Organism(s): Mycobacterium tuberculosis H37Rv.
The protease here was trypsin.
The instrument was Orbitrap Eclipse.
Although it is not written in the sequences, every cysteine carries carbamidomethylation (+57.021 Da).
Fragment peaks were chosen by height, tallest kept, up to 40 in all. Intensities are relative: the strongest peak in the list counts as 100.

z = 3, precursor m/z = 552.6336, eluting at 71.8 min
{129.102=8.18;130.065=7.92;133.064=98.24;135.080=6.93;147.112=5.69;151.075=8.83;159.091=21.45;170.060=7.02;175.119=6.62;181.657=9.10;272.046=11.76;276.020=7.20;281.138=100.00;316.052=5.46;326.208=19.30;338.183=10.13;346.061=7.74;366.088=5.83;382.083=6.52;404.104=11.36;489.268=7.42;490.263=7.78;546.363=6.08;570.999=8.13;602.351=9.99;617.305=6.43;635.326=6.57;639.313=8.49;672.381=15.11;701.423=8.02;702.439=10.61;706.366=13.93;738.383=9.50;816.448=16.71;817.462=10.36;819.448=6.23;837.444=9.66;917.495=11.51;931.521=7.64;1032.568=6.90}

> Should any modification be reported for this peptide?
No modification to report.

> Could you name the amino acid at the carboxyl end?
Arginine, symbol R.

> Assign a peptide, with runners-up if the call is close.
AHAVGAQAIVVSVDYR
ID confidence: 99%

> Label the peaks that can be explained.
m/z 175.12: y1
m/z 338.18: y2
m/z 602.35: b13++
m/z 617.31: b7-H2O
m/z 635.33: b7
m/z 639.31: y5
m/z 706.37: b8
m/z 738.38: y6
m/z 819.45: b9
m/z 837.44: y7
Probable second peptide in the scan: WTDVIDQVK [z=2] - y1 147.11, y4 489.27, y6 701.42, y7 816.45, y8 917.50